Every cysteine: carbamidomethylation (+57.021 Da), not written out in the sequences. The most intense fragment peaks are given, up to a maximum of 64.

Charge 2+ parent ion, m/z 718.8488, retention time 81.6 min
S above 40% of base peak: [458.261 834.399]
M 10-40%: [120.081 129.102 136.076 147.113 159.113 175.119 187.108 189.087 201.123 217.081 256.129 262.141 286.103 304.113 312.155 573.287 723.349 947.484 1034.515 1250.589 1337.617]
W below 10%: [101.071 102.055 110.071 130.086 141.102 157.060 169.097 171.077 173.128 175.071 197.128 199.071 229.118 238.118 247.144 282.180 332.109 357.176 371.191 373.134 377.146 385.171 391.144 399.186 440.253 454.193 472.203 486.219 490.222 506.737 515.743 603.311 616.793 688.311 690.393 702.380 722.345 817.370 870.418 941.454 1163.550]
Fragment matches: 147.113 (y1); 262.141 (y2); 458.261 (y4); 573.287 (y5); 834.399 (y7); 947.484 (y8); 1034.515 (y9); 1163.550 (y10); 1250.589 (y11); 1337.617 (y12); 187.108 (b2); 129.102 (y1-H2O); 130.086 (y1-NH3); 440.253 (y4-H2O); 817.370 (y7-NH3); 616.793 (y11-H2O²⁺); 169.097 (b2-H2O); 256.129 (b3-H2O); 385.171 (b4-H2O); 472.203 (b5-H2O); 159.113 (a2); 157.060 (int SS-H2O); 173.128 (int SI-CO); 175.071 (int SS); 189.087 (int SE-CO); 197.128 (int PV); 199.071 (int SE-H2O); 201.123 (int SI); 217.081 (int SE); 286.103 (int SSE-H2O); 304.113 (int SSE); 312.155 (int DPV); 377.146 (int NFD); 391.144 (int SSES); 102.055 (imm E); 120.081 (imm F)
Candidate peptides: {"VSSESINFDPVDK": "almost certain"}
Modified residues: none
Formula: C62H97N15O24
Precursor mass error: -0.0 ppm
Bonds covered: 10 of 12
Taxon: Mus musculus
Observed mass: 1435.683 Da
Residues whose order the peaks leave open: N7-F8, P10-V11

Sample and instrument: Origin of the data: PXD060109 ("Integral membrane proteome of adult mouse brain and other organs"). Material from Mus musculus was analysed. Experimental condition: genotype: wild type; material: lung; extract: integral membrane fraction (carbonate-extracted); time: adult. The sample was digested using trypsin.